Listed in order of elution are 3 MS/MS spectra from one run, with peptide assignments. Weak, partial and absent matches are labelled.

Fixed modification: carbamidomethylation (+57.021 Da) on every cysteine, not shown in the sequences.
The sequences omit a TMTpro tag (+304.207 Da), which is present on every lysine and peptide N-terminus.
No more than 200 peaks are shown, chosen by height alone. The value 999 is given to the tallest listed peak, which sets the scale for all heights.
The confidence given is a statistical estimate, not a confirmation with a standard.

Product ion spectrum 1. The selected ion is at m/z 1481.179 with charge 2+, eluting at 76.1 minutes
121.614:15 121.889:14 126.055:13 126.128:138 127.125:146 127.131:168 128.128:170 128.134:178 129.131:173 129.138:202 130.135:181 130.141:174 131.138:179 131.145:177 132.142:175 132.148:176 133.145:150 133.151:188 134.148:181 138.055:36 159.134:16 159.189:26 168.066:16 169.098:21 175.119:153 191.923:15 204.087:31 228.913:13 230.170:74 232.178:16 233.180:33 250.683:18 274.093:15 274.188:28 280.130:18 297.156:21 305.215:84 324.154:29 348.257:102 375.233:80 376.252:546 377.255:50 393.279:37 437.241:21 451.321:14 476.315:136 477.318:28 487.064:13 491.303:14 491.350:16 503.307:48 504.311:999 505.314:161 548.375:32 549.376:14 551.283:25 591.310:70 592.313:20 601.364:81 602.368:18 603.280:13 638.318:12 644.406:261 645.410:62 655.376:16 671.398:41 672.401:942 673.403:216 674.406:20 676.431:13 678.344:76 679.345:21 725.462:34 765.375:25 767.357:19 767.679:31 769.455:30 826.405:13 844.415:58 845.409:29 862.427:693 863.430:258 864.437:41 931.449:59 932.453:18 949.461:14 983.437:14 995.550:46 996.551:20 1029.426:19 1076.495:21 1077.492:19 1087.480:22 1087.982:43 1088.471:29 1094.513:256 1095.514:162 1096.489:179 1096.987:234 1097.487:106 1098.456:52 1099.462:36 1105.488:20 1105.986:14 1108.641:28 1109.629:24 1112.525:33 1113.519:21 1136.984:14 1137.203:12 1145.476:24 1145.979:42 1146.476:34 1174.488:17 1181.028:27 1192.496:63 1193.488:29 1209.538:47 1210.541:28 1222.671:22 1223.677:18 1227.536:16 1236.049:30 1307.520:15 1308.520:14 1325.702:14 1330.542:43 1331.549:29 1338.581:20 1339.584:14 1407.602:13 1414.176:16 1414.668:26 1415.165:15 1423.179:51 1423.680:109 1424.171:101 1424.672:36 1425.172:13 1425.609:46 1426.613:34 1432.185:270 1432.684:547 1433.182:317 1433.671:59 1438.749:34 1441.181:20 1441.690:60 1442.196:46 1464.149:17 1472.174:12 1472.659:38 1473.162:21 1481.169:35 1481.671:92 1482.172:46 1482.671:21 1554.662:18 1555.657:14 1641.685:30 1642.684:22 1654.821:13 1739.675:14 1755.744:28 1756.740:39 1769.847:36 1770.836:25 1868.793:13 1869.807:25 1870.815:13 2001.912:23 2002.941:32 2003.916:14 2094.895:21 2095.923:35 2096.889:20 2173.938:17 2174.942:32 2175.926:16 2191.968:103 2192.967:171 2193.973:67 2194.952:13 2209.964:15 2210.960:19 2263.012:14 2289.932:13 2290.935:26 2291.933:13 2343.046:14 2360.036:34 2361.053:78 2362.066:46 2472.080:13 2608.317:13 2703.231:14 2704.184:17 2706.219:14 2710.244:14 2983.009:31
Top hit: AQPAPPELNSESEDYS[Phospho]PSSSETVR
Reliability: 99%
Modified residues: phosphorylation on S16; Chemical formula: C115[13C]7H191N30[15N]2O51P; Calculated mass: 2960.3249 Da; Intensity explained: 84%; Stretches of unproven order: P6-E7, S10-E11, S12-E13, S20-E21
Peak identities: 126.128 tag reporter | 127.125 tag reporter | 127.131 tag reporter | 128.128 tag reporter | 128.134 tag reporter | 129.131 tag reporter | 129.138 tag reporter | 130.135 tag reporter | 130.141 tag reporter | 131.138 tag reporter | 131.145 tag reporter | 132.142 tag reporter | 132.148 tag reporter | 133.145 tag reporter | 133.151 tag reporter | 134.148 tag reporter | 169.098 internal-PA | 175.119 y1 | 274.188 y2 | 297.156 internal-QPA | 305.215 tag ion | 324.154 internal-PPE | 348.257 a1 | 375.233 y3 | 376.252 b1 | 377.255 b1+i | 437.241 internal-PPEL | 476.315 a2 | 477.318 a2+i | 504.311 b2 | 505.314 b2+i | 551.283 internal-PPELN | 591.310 y5 | 592.313 y5+i | 601.364 b3 | 602.368 b3+i | 638.318 internal-PPELNS | 644.406 a4 | 645.410 a4+i | 655.376 b4-NH3 | 672.401 b4 | 673.403 b4+i | 674.406 b4+2i | 678.344 y6 | 679.345 y6+i | 765.375 y7 | 769.455 b5 | 844.415 y8-H2O | 862.427 y8 | 863.430 y8+i | 864.437 y8+2i | 931.449 y9-H3PO4 | 932.453 y9-H3PO4+i | 995.550 b7 | 996.551 b7+i | 1029.426 y9 | 1094.513 y10-H3PO4 | 1095.514 y10-H3PO4+i | 1096.489 y20-H3PO4^2 | 1096.987 y20-H3PO4^2+i | 1097.487 y20-H3PO4^2+2i | 1108.641 b8 | 1145.476 y20^2 | 1145.979 y20^2+i | 1146.476 y20^2+2i | 1174.488 y10-H2O | 1192.496 y10 | 1209.538 y11-H3PO4 | 1210.541 y11-H3PO4+i | 1222.671 b9 | 1223.677 b9+i | 1307.520 y11 | 1308.520 y11+i | 1338.581 y12-H3PO4 | 1339.584 y12-H3PO4+i | 1425.609 y13-H3PO4 | 1426.613 y13-H3PO4+i | 1432.185 parent-H3PO4^2 | 1432.684 parent-H3PO4^2+i | 1433.182 parent-H3PO4^2+2i | 1433.671 parent-H3PO4^2+3i | 1438.749 b11 | 1472.174 parent-H2O^2 | 1472.659 parent-NH3^2 | 1473.162 parent-NH3^2+i | 1481.169 parent^2 | 1481.671 parent^2+i | 1482.172 parent^2+2i | 1482.671 parent^2+3i | 1554.662 y14-H3PO4 | 1555.657 y14-H3PO4+i | 1641.685 y15-H3PO4 | 1642.684 y15-H3PO4+i | 1654.821 b13 | 1739.675 y15 | 1755.744 y16-H3PO4 | 1756.740 y16-H3PO4+i | 1769.847 b14 | 1770.836 b14+i | 2094.895 y19-H3PO4 | 2191.968 y20-H3PO4 | 2192.967 y20-H3PO4+i | 2193.973 y20-H3PO4+2i | 2263.012 y21-H3PO4 | 2289.932 y20 | 2290.935 y20+i | 2291.933 y20+2i | 2360.036 y22-H3PO4 | 2361.053 y22-H3PO4+i | 2362.066 y22-H3PO4+2i

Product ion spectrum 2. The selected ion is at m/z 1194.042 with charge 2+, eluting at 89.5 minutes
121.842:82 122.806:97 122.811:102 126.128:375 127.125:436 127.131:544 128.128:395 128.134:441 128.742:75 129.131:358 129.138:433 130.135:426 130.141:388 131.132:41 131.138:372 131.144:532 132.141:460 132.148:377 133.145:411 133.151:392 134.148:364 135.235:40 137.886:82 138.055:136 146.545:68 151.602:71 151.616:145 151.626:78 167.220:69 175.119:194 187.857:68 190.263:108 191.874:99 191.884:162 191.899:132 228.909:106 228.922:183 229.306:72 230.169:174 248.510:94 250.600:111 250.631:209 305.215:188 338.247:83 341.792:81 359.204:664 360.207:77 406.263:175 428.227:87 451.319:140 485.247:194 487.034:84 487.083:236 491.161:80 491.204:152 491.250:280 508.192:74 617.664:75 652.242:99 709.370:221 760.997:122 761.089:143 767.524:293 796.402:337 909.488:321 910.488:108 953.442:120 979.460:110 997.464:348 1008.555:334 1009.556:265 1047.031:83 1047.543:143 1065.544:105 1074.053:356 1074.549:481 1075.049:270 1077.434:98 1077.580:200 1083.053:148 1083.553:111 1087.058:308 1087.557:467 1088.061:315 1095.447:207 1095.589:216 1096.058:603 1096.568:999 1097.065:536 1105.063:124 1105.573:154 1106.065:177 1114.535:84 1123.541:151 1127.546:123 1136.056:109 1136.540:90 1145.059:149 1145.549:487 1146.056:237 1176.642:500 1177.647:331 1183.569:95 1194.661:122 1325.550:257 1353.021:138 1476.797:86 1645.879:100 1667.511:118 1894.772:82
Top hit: TSSESIVSVPASSTS[Phospho]GS[Phospho]PSR
Reliability: 80%
Close rivals: TSSESIVSVPASS[Phospho]TSGS[Phospho]PSR (5%); TSSESIVSVPAS[Phospho]STSGS[Phospho]PSR (5%)
The fragments leave the site open.
Peak identities (first sequence): 126.128 tag reporter | 127.125 tag reporter | 127.131 tag reporter | 128.128 tag reporter | 128.134 tag reporter | 129.131 tag reporter | 129.138 tag reporter | 130.135 tag reporter | 130.141 tag reporter | 131.132 tag reporter | 131.138 tag reporter | 131.144 tag reporter | 132.141 tag reporter | 132.148 tag reporter | 133.145 tag reporter | 133.151 tag reporter | 134.148 tag reporter | 175.119 y1 | 305.215 tag ion | 359.204 y3 | 360.207 y3+i | 406.263 b1 | 428.227 y4-H3PO4 | 485.247 y5-H3PO4 | 508.192 y4-H2O | 652.242 y6-H3PO4 | 709.370 b4 | 796.402 b5 | 909.488 b6 | 910.488 b6+i | 1008.555 b7 | 1009.556 b7+i | 1077.580 b8-H2O | 1095.447 y11-H3PO4 | 1095.589 b8 | 1145.059 parent-H3PO4^2 | 1176.642 b9-H2O | 1177.647 b9-H2O+i | 1894.772 y18

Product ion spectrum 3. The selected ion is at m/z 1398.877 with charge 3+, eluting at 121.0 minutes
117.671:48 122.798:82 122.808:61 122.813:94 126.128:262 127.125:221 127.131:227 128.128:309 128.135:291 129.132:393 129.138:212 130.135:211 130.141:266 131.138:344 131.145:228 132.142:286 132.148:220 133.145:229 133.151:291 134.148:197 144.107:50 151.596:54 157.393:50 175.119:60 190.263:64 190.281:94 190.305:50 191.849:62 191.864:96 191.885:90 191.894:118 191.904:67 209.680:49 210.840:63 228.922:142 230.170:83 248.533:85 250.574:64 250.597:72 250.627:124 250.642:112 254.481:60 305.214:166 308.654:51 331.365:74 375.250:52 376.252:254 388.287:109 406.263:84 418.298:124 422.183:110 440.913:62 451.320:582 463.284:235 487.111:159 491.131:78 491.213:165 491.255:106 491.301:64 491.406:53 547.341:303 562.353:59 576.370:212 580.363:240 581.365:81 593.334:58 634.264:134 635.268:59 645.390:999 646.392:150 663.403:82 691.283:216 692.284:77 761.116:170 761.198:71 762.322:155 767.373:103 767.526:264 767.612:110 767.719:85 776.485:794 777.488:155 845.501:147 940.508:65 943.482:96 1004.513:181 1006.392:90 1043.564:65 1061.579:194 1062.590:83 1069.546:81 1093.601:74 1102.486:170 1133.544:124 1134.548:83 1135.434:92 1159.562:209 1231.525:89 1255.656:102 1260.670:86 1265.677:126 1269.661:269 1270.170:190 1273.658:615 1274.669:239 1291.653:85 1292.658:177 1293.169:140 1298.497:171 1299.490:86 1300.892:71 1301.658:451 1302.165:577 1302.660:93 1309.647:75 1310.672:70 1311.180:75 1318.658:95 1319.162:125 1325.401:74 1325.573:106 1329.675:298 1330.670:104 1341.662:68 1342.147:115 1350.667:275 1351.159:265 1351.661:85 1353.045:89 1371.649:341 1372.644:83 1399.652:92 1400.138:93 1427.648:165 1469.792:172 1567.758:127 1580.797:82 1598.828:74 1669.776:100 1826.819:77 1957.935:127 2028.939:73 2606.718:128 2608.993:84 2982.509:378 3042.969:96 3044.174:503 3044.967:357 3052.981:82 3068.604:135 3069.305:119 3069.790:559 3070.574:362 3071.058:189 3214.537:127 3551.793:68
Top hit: IEPPTSY[Phospho]VSDGCADGEESDCLTEYEEDAGPDCSR
Reliability: 40%
Close rivals: IEPPTS[Phospho]YVSDGCADGEESDCLTEYEEDAGPDCSR (30%); IEPPT[Phospho]SYVSDGCADGEESDCLTEYEEDAGPDCSR (15%); IEPPTSYVS[Phospho]DGCADGEESDCLTEYEEDAGPDCSR (5%)
The fragments leave the site open.
Peak identities (first sequence): 126.128 tag reporter | 127.125 tag reporter | 127.131 tag reporter | 128.128 tag reporter | 128.135 tag reporter | 129.132 tag reporter | 129.138 tag reporter | 130.135 tag reporter | 130.141 tag reporter | 131.138 tag reporter | 131.145 tag reporter | 132.142 tag reporter | 132.148 tag reporter | 133.145 tag reporter | 133.151 tag reporter | 134.148 tag reporter | 175.119 y1 | 305.214 tag ion | 418.298 b1 | 422.183 y3 | 547.341 b2 | 634.264 y5 | 635.268 y5+i | 691.283 y6 | 692.284 y6+i | 762.322 y7 | 1006.392 y9 | 1135.434 y10 | 1298.497 y11 | 1299.490 y11+i

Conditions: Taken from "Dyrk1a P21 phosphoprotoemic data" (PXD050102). The sample is from Mus musculus. The sample: material: whole brain; time: postnatal day 21; extract: phosphopeptide immunoaffinity enrichment. Proteolytic enzyme: trypsin. Instrument used: Orbitrap Fusion. Fragmentation used: HCD.